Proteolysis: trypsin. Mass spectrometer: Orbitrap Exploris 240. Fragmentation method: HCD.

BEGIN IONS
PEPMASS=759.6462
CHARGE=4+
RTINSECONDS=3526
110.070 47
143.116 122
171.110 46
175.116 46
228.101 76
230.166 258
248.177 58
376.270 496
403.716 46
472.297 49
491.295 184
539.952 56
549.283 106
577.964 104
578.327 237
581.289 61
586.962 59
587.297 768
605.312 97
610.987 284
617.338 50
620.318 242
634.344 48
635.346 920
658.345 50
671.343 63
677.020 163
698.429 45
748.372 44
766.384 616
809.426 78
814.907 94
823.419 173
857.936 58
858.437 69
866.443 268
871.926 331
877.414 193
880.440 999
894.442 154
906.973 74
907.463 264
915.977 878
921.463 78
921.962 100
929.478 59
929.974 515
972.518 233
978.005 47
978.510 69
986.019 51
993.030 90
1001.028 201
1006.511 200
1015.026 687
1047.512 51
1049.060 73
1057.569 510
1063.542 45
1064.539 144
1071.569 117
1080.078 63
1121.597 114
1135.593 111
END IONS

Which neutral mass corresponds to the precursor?
The calculation (m/z − 1.00728) × 4 returns 3034.556 Da.

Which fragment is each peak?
{"880.440": "b13^2+", "635.346": "y4", "587.297": "b13^3+", "1015.026": "b16^2+", "766.384": "y5", "929.974": "b14^2+", "376.270": "y1", "871.926": "b13-NH3^2+", "230.166": "tag ion", "620.318": "b14^3+", "578.327": "y3", "1006.511": "b16-NH3^2+", "877.414": "y6-NH3", "491.295": "y2", "823.419": "b12^2+", "677.020": "b16^3+", "894.442": "y6", "1064.539": "y8", "143.116": "internal IG-CO", "1071.569": "b17^2+", "1135.593": "b18^2+", "549.283": "b12^3+", "921.962": "b14-NH3^2+ 13C", "814.907": "b12-NH3^2+", "921.463": "b14-NH3^2+", "978.510": "y16-NH3^2+", "1047.512": "y8-NH3", "658.345": "b9-NH3^2+", "617.338": "y4-H2O", "978.005": "b15-NH3^2+", "171.110": "internal IG", "403.716": "b5^2+", "748.372": "y5-H2O"}

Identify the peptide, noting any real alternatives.
(+229.16)-RGFSEEQLRQGQNVIGLQMGSN(+0.98)K(+229.16)
Certainty: 0.99
Alternative assignments: none

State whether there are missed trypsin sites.
Number missed: 2, directly after R1 and R9.

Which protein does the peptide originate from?
Transgelin-3 (Tagln3, Q9R1Q8), residues 160 to 182.